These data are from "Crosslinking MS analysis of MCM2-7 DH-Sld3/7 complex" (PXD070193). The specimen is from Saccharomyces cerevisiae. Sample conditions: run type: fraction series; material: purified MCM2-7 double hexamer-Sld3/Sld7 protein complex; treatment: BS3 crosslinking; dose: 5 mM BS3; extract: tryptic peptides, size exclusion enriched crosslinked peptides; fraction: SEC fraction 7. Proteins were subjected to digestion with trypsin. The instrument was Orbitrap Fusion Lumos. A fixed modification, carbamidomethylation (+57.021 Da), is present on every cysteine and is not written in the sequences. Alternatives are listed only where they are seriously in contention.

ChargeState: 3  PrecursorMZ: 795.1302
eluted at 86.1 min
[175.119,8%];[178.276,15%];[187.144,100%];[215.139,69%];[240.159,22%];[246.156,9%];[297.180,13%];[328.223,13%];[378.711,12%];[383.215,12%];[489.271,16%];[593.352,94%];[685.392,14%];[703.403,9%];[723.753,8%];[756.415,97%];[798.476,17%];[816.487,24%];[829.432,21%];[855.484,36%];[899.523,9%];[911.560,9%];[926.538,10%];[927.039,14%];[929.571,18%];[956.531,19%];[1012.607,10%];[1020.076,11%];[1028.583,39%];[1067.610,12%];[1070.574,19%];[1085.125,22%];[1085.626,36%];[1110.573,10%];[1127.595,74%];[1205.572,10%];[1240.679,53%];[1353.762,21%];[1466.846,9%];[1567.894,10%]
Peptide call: NTLIGFK[+42.0106]TLILGNTVYPLHAR (fairly high, 85%); alternatively [+42.0106]-NTLIGFKTLILGNTVYPLHAR (very low, 5%)
Modified residues: acetylation on K7; Explained intensity: 66%; Cleavages seen: 13 of 20; From protein: DNA replication licensing factor MCM3 (MCM3, P24279); Organism: Saccharomyces cerevisiae; Neutral mass: 2382.369 Da; Order taken from the database: N1-K7, P17-L18
Identified fragments (top candidate):
[175.119,8%] <y1>;[178.276,15%] <?>;[187.144,100%] <int TL-CO>;[215.139,69%] <int TL>;[240.159,22%] <?>;[246.156,9%] <y2>;[297.180,13%] <y5 2+>;[328.223,13%] <int TLI>;[378.711,12%] <y6 2+>;[383.215,12%] <y3>;[489.271,16%] <?>;[593.352,94%] <y5>;[685.392,14%] <?>;[703.403,9%] <?>;[723.753,8%] <?>;[756.415,97%] <y6>;[798.476,17%] <?>;[816.487,24%] <?>;[829.432,21%] <?>;[855.484,36%] <y7>;[899.523,9%] <?>;[911.560,9%] <?>;[926.538,10%] <?>;[927.039,14%] <?>;[929.571,18%] <?>;[956.531,19%] <y8>;[1012.607,10%] <?>;[1020.076,11%] <?>;[1028.583,39%] <?>;[1067.610,12%] <?>;[1070.574,19%] <y9>;[1085.125,22%] <?>;[1085.626,36%] <?>;[1110.573,10%] <y10-NH3>;[1127.595,74%] <y10>;[1205.572,10%] <?>;[1240.679,53%] <y11>;[1353.762,21%] <y12>;[1466.846,9%] <y13>;[1567.894,10%] <y14>